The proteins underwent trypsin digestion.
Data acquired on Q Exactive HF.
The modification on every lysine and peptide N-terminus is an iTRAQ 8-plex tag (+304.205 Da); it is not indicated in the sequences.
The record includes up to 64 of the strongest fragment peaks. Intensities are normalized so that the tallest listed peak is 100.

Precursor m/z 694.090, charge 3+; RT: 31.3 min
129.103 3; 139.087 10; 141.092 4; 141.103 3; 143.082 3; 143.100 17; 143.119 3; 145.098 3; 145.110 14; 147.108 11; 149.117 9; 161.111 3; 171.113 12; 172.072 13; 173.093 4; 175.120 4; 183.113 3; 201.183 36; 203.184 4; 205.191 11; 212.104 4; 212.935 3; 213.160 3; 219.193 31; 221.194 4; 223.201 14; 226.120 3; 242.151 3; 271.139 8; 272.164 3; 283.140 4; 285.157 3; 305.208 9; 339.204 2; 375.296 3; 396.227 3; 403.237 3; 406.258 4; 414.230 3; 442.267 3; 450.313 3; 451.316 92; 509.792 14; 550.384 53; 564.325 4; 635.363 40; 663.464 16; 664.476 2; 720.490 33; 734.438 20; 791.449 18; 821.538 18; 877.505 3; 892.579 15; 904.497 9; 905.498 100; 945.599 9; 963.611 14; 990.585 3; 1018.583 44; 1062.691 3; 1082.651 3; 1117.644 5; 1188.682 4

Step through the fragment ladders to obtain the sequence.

Neutral mass 2079.248 Da (precursor m/z 694.090, 3+).

Beginning at water plus a proton (19.018), read the y ions from the C-terminus:
y1 451.316: +432.298 = K(+304.21)
y2 550.384: +99.068 = V
y3 663.464: +113.080 = L/I
y4 720.490: +57.026 = G
y5 821.538: +101.048 = T
y6 892.579: +71.041 = A
y7 963.611: +71.032 = A
y8 1062.691: +99.080 = V
From the final y ion to the whole peptide (MH+): 1017.56 = an unresolved gap

b ladder as read from the N-terminus, with a proton (1.007) as the base:
b1 406.258: +405.251 = T with the terminal +304.21
b3 564.325: +158.067 = a gap that fits A + S, or G + T (order open)
b4 635.363: +71.038 = A
b5 734.438: +99.075 = V
b6 791.449: +57.011 = G
b7 905.498: +114.049 = N
b8 1018.583: +113.085 = L/I
b9 1117.644: +99.061 = V
b10 1188.682: +71.038 = A

Sequence with mass gaps: T<gap 158.067>AVGNLVAATGLVK. Mass does not tell L from I, so L stands for either.

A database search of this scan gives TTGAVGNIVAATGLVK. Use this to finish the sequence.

158.067 = TG (calculated 158.069)
Peptide mass: 2079.251 Da (calculated).

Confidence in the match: 99%
Fragment assignments: 143.082 (int. AA) | 143.119 (int. AV-CO) | 171.113 (int. AV) | 172.072 (int. GN) | 173.093 (int. AT) | 213.160 (int. IV) | 271.139 (int. VGN) | 406.258 (b1+) | 451.316 (y1+) | 550.384 (y2+) | 564.325 (b3+) | 635.363 (b4+) | 663.464 (y3+) | 720.490 (y4+) | 734.438 (b5+) | 791.449 (b6+) | 821.538 (y5+) | 877.505 (a7+) | 892.579 (y6+) | 905.498 (b7+) | 945.599 (y7-H2O+) | 963.611 (y7+) | 990.585 (a8+) | 1018.583 (b8+) | 1062.691 (y8+) | 1117.644 (b9+) | 1188.682 (b10+)